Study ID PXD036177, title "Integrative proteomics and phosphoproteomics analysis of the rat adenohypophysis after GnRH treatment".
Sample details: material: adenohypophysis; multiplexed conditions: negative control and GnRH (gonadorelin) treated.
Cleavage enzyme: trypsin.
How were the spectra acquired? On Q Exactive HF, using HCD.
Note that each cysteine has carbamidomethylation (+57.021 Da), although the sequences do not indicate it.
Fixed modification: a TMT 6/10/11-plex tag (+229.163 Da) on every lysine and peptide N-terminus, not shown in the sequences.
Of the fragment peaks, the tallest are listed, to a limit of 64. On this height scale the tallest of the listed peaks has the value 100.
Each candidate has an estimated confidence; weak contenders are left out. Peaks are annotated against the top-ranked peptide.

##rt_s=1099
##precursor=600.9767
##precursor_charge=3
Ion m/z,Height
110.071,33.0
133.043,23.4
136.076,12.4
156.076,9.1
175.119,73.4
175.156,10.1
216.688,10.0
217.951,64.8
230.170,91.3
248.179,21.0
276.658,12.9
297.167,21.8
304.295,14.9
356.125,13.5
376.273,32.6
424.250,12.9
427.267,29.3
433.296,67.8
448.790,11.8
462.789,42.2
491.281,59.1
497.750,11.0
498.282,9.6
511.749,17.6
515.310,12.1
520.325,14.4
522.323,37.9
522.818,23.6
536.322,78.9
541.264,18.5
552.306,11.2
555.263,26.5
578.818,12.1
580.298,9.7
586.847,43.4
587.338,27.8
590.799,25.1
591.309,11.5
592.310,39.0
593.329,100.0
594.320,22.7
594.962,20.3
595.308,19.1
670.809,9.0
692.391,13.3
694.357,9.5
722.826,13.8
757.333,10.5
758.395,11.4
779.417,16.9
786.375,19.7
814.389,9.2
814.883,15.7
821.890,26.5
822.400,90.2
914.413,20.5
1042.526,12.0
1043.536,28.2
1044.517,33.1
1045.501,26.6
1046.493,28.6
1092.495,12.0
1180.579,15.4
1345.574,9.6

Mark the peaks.
y1 +K 376.273; y2 +G 433.296; y3 +C 593.329; y3 2+ 297.167; y4 +V 692.391; y5 +S 779.417; b2 +ER 515.310; b6 2+ 511.749; b7 2+ +S 555.263; b2-NH3 498.282; b4-NH3 758.395; b7-NH3 1092.495; p-H2O 3+ 594.962; p-NH3 3+ 595.308; imm. C(cam) 133.043; imm. Y 136.076; whole tag 230.170

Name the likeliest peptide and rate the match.
ERPYSCSVCGK
Probability correct: 0.99
Could also be: none close

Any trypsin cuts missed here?
It has none.

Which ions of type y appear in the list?
y1, y2, y3, y4 and y5.

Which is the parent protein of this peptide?
Zinc finger protein 672 (Znf672, Q642B2), residues 12 to 22.